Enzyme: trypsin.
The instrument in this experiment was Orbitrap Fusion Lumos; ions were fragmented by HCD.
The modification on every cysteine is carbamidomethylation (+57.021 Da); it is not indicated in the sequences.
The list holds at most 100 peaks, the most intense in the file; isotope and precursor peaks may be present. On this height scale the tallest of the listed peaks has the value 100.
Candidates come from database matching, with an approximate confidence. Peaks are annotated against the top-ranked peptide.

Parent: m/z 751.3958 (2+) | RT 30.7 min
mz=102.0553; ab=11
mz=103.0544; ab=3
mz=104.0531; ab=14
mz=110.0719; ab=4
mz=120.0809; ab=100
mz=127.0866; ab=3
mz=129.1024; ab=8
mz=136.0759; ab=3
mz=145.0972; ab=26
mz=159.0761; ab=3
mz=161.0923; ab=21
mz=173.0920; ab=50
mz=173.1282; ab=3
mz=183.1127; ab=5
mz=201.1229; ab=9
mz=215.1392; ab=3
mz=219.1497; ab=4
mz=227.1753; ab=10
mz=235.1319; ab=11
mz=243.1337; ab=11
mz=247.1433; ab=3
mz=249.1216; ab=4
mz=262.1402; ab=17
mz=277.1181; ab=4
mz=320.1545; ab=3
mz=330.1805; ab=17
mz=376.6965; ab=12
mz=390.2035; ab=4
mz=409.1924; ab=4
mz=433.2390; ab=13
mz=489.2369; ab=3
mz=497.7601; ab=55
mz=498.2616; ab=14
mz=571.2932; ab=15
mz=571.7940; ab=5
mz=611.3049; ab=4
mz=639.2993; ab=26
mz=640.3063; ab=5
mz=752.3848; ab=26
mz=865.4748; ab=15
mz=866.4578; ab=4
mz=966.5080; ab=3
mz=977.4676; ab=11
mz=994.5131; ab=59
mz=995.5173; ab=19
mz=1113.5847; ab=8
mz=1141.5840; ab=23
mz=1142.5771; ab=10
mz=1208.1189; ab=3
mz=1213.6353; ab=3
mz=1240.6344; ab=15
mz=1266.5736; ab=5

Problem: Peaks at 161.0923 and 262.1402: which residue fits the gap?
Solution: It works out to 101.0479, which fits threonine (T) (residue mass 101.0477).

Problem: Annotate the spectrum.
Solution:
161.0923  y2+ +AA
262.1402  y3+ +T
409.1924  b3+ +RDH
639.2993  b5+ +MV
376.6965  b6++ +L
865.4748  b7+ +L
433.2390  b7++
994.5131  b8+ +E
497.7601  b8++
1141.5840  b9+ +F
571.2932  b9++
1240.6344  b10+ +V
611.3049  a5+
1113.5847  a9+
145.0972  internal TA-CO
173.0920  internal TA
173.1282  internal VT-CO
183.1127  internal VT-H2O
201.1229  internal VT
215.1392  internal LE-CO
219.1497  internal FV-CO
227.1753  internal LL
243.1337  internal LE
247.1433  internal FV
249.1216  internal EF-CO
277.1181  internal EF
390.2035  internal LEF
102.0553  E immonium
104.0531  M immonium
110.0719  H immonium
120.0809  F immonium
498.2616  b8++ M+1
571.7940  b9++ M+1
640.3063  b5+ M+1
995.5173  b8+ M+1

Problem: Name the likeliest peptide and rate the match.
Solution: {"RDHMVLLEFVTAA": "secure"}

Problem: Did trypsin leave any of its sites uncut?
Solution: 1 found, after R1.